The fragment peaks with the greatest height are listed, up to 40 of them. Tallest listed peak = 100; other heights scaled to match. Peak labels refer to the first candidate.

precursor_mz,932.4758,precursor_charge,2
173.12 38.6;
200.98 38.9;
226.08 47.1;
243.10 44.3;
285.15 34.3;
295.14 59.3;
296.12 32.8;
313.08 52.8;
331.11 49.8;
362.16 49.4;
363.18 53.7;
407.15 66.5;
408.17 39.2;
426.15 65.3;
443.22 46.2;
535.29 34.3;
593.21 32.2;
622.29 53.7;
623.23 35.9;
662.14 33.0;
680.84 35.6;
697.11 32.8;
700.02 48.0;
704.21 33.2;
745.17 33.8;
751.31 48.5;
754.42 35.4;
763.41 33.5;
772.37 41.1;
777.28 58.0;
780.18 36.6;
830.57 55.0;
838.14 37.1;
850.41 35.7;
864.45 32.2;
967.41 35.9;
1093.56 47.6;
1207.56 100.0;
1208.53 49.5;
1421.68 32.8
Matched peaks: b2-H2O = 226.08; b3-H2O = 313.08; b3 = 331.11; y3 = 407.15; b4-H2O = 426.15; y4 = 535.29; y5 = 622.29; y6 = 751.31; y7 = 864.45; y9 = 1093.56; y10 = 1207.56; y10 M+1 = 1208.53
Potential peptides:
1. ENSINVNQTIESQFLK (prob. 99%)
Formula: C80H130N22O29
Calculated mass: 1862.9374 Da
Precursor mass error: -0.2 ppm
Intensity explained: 37%
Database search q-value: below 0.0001
From protein: Putative CheA signal transduction histidine kinases (Tery_2347, Q112K7)
Residues: 79-94
Taxon: Trichodesmium erythraeum
Observed mass: 1862.937 Da
Order not fixed by the main ion series: E1-S3, I4-V6, Q8-T9, F14-K16

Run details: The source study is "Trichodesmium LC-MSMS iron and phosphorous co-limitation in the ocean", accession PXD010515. Sample source (organism): Trichodesmium erythraeum IMS101. Experimental condition: strain: IMS101. The enzyme used for digestion was trypsin. The instrument in this experiment was Orbitrap Fusion. The fragment scans are low resolution (about ±0.5 m/z).